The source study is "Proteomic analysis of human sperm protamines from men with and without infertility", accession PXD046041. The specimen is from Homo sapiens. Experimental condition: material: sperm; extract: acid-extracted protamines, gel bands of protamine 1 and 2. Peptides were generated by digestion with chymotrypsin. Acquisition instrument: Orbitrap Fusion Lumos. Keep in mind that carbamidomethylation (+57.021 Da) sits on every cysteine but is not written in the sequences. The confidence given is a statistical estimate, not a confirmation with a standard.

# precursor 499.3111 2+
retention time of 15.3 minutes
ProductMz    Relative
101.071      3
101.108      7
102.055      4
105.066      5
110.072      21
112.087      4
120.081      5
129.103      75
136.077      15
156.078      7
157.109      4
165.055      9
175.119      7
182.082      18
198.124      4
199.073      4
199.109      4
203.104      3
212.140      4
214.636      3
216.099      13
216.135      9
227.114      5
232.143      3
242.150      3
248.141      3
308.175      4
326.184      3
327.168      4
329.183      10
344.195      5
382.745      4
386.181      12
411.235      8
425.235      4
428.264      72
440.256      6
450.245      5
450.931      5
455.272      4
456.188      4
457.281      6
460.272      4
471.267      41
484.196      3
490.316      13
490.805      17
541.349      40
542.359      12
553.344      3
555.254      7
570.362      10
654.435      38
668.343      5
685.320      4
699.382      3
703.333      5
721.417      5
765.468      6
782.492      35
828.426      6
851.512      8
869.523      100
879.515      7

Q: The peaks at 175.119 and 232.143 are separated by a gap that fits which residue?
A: The residue matching the gap of 57.024 is glycine (G), residue mass 57.021.

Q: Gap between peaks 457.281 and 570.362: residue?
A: The gap comes to 113.081. The residue that fits is leucine or isoleucine (L/I), residue mass 113.084.

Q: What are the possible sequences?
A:
* KSQLLPVGR, 0.99

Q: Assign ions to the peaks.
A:
* 175.119 = y1
* 232.143 = y2
* 428.264 = y4
* 214.636 = y4^2
* 541.349 = y5
* 654.435 = y6
* 782.492 = y7
* 869.523 = y8
* 216.135 = b2
* 344.195 = b3
* 457.281 = b4
* 570.362 = b5
* 157.109 = y1-H2O
* 411.235 = y4-NH3
* 765.468 = y7-NH3
* 851.512 = y8-H2O
* 198.124 = b2-H2O
* 199.109 = b2-NH3
* 326.184 = b3-H2O
* 327.168 = b3-NH3
* 440.256 = b4-NH3
* 553.344 = b5-NH3
* 101.108 = a1
* 490.805 = precursor-NH3^2
* 216.099 = SQ internal
* 242.150 = QL internal
* 329.183 = SQL internal
* 101.071 = imm(Q)
* 112.087 = imm(R-NH3)

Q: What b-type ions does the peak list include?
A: b2, b3, b4 and b5.

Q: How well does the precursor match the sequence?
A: The deviation from the calculated m/z of 499.3113 is -0.4 ppm.

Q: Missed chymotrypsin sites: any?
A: Cleavage was missed after L4, for a total of 1.